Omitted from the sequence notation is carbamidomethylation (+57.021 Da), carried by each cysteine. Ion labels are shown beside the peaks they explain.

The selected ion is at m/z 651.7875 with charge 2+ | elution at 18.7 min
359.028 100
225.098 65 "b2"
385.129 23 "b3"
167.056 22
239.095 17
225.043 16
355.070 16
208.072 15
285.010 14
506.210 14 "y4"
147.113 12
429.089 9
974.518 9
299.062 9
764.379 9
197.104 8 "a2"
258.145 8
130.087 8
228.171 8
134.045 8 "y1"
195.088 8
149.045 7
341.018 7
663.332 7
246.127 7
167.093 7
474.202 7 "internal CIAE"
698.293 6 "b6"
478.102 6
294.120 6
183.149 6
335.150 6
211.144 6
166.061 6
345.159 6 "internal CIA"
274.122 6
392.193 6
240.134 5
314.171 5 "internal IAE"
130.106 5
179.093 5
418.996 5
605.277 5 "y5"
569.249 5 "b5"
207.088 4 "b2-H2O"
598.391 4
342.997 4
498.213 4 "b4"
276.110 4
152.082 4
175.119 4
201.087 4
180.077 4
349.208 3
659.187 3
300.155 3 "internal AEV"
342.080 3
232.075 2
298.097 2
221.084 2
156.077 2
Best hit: SHCIAEVKEDD
Posterior probability: 99%
Other possibilities: none
Mods: only the fixed ones
Molecular formula: C52H83N15O22S
Backbone bonds with an ion: 7 of 10
Organism: Equus caballus
Observed mass: 1301.560 Da
Order taken from the database: S1-H2, K8-D10

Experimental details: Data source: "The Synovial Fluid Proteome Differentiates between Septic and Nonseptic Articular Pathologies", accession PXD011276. Taxonomy: Equus caballus. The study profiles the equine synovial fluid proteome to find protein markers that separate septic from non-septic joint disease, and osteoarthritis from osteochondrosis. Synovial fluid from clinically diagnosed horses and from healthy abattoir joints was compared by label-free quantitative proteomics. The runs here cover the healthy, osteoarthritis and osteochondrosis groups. The digestion used trypsin. Measured on Q Exactive.